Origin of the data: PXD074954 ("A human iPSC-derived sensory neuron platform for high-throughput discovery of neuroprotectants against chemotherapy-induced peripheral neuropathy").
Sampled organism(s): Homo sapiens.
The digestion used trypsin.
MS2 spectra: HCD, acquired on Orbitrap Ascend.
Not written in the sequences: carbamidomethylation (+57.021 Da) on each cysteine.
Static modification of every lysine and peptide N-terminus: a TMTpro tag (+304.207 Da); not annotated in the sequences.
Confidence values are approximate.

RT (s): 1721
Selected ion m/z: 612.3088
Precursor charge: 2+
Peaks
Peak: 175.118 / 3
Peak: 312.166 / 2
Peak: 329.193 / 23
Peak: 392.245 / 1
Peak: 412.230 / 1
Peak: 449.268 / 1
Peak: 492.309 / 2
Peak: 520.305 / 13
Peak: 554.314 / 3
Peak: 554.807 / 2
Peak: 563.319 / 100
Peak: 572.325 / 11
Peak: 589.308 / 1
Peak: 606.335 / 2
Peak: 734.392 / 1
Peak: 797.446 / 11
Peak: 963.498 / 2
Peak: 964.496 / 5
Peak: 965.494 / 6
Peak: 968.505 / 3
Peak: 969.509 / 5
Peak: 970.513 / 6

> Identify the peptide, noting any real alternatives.
SGAPPT(ph)PGR
Estimated confidence: very strong
Competing matches: none

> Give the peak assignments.
563.319: prec-H3PO4++ | 329.193: y3 | 520.305: b3 | 797.446: b6-H3PO4 | 175.118: y1 | 492.309: a3 | 606.335: y6-H3PO4 | 312.166: y3-NH3 | 449.268: b2 | 392.245: b1 | 412.230: y4-H3PO4 | 734.392: y8-H3PO4

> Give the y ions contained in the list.
y1 and y3.

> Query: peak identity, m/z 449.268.
It is b2 at m/z 449.268: the first 2 residues (SG), charge 1+.

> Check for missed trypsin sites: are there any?
None present.

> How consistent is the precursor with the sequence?
Error in ppm: -0.1 (calculated m/z 612.3089).